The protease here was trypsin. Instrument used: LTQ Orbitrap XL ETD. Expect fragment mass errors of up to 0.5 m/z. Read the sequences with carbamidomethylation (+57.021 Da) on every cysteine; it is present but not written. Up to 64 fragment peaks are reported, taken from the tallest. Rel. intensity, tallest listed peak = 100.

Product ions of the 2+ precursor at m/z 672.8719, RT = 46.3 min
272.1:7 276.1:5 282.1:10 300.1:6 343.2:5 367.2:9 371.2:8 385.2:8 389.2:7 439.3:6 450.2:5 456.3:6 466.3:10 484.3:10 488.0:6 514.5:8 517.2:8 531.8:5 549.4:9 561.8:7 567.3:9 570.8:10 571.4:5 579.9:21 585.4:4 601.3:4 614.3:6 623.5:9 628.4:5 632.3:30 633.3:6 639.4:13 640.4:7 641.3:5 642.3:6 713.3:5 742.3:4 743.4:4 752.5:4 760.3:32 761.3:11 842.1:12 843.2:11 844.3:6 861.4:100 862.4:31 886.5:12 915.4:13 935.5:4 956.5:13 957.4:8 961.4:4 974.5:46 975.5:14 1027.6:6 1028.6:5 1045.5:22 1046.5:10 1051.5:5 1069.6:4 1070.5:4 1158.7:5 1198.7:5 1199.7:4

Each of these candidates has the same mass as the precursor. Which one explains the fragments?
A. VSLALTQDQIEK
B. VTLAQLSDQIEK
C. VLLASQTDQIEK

A, VSLALTQDQIEK. Match counts for b and y ions: 20 for A, 10 for B and 12 for C.

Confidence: very strong, 99%
Peak labels: 276.1 y2+, 282.1 b3-H2O+, 300.1 b3+, 343.2 a4+, 389.2 y3+, 456.3 a5+, 466.3 b5-H2O+, 484.3 b5+, 517.2 y4+, 567.3 b6-H2O+, 570.8 y10-H2O++, 579.9 y10++, 585.4 b6+, 623.5 y11++, 632.3 y5+, 633.3 y5+ 13C, 713.3 b7+, 742.3 y6-H2O+, 760.3 y6+, 761.3 y6+ 13C, 861.4 y7+, 862.4 y7+ 13C, 956.5 b9+, 974.5 y8+, 975.5 y8+ 13C, 1027.6 y9-H2O+, 1028.6 y9-H2O+ 13C, 1045.5 y9+, 1046.5 y9+ 13C, 1051.5 b10-H2O+, 1069.6 b10+, 1158.7 y10+, 1198.7 b11+, 1199.7 b11+ 13C